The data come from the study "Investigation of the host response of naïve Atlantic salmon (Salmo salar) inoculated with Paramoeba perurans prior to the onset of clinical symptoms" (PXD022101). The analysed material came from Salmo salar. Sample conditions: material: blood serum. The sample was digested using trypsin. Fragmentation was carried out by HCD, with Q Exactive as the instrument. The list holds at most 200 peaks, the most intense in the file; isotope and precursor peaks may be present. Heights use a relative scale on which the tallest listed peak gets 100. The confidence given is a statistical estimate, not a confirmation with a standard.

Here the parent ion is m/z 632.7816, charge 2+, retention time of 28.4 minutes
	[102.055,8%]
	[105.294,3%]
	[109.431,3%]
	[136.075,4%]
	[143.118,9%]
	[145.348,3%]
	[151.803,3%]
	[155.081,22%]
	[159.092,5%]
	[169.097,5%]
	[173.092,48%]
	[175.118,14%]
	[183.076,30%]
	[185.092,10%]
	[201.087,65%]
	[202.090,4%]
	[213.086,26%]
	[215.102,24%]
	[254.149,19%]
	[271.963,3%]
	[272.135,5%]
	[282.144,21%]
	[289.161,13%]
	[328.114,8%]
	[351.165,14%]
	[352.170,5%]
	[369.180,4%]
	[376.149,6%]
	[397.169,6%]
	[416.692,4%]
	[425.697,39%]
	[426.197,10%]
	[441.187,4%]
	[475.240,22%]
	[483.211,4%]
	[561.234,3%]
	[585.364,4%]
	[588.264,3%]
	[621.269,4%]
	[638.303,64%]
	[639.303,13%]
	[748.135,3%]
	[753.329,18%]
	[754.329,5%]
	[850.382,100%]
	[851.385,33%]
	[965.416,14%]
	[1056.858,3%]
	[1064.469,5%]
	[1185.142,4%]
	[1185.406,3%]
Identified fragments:
175.118: y_1 +R
289.161: y_2 +N
475.240: y_3 +W
638.303: y_4 +Y
753.329: y_5 +D
850.382: y_6 +P
425.697: y_6++
965.416: y_7 +D
483.211: y_7++
1064.469: y_8 +V
201.087: b_2 +EA
272.135: y_2-NH3
416.692: y_6-H2O++
183.076: b_2-H2O
282.144: b_3-H2O
397.169: b_4-H2O
102.055: a_1
173.092: a_2
185.092: int. DP-CO
213.086: int. DP
215.102: int. VD
328.114: int. DPD
376.149: int. PDY
136.075: Y immonium
159.092: W immonium
202.090: b_2 13C
426.197: y_6++ 13C
639.303: y_4 13C
754.329: y_5 13C
851.385: y_6 13C
Peptide candidates:
1. EAVDPDYWNR (confidence 99%)
Modified residues: none
Monoisotopic mass: 1263.5520 Da
Precursor error: -2.7 ppm
Intensity explained: 83%
Order taken from the database: E1-A2